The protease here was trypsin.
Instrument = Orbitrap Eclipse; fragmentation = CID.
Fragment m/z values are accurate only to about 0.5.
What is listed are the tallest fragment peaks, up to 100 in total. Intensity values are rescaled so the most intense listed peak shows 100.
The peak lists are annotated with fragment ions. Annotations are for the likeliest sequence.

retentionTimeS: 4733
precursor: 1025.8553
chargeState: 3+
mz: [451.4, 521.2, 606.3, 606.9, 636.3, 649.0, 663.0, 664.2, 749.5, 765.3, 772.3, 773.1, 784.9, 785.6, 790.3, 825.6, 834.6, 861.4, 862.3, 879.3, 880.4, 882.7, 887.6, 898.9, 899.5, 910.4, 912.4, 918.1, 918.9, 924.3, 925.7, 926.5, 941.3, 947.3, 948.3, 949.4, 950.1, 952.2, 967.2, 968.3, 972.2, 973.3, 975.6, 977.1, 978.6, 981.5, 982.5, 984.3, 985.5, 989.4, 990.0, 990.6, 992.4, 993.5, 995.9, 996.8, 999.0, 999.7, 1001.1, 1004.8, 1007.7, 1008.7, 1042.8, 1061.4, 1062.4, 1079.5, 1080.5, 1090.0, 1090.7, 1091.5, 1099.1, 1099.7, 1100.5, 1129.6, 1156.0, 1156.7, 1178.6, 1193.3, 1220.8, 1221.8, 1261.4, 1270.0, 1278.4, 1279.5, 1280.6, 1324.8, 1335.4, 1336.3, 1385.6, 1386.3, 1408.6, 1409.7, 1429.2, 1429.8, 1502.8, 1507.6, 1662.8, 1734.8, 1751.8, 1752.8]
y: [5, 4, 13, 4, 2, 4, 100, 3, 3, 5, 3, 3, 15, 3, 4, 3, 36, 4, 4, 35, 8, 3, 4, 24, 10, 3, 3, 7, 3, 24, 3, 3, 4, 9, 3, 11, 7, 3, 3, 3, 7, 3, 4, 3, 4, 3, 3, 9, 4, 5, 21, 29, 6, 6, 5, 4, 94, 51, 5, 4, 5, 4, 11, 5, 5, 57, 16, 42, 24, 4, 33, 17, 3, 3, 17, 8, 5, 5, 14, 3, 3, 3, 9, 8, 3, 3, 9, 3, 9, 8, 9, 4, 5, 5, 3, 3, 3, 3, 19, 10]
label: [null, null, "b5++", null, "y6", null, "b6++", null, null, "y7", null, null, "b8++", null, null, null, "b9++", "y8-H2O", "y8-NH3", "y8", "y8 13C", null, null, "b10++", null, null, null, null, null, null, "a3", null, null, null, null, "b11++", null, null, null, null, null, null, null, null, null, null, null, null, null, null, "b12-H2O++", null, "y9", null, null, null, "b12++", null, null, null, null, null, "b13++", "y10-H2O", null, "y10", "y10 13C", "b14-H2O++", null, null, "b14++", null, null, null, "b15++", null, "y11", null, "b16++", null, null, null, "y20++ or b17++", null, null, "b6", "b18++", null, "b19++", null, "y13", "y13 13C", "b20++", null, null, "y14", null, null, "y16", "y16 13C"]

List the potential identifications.
[TMTpro]-TDK[TMTpro]EEIPFVETVSLNEDNTSEA - 0.99

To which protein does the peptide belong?
Nuclear receptor-interacting protein 3 (NRIP3, Q9NQ35), residues 220 to 241.

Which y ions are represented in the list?
y6, y7, y8, y9, y10, y11, y13, y14 and y16.

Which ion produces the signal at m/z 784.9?
Identity of m/z 784.9: b8++ - the first 8 residues (TDKEEIPF), charge 2+.

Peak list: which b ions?
b5, b6, b8, b9, b10, b11, b12, b13, b14, b15, b16, b18, b19 and b20.